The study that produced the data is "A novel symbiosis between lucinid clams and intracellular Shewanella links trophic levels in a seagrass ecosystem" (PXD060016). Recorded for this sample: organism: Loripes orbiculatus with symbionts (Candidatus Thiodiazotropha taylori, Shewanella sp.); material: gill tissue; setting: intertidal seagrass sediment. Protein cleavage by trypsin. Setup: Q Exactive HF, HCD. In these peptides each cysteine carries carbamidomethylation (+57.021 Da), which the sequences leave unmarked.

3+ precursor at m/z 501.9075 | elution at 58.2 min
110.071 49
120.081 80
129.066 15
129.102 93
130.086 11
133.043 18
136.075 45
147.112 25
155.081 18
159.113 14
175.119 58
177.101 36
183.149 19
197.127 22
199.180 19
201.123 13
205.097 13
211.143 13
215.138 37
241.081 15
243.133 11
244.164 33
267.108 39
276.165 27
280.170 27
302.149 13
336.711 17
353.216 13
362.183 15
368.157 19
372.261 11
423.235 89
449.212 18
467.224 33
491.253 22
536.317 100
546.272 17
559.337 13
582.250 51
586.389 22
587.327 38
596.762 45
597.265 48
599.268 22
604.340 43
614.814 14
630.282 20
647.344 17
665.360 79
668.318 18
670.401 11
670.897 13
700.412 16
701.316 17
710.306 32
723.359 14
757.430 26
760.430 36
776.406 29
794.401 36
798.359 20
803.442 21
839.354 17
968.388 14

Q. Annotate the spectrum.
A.
y1	175.119
y2	276.165
y3	423.235
y4	536.317
y5	665.360
y6	794.401
b2	267.108
b3	368.157
b4	467.224
b5	582.250
b6	710.306
b7	839.354
b8	968.388
y5-H2O	647.344
b4-H2O	449.212
int. TV	201.123
int. EL-CO	215.138
int. EL	243.133
imm H	110.071
imm F	120.081

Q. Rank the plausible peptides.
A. HETVDQEELFTR (confidence 99%)
Probable co-eluting peptide: YGRPLLGCTIKPK, 3+, precursor 501.62. Ions: y1 147.112, y2 244.164, y3 372.261, y5 586.389, b5 587.327, b6 700.412, b7 757.430, y7 803.442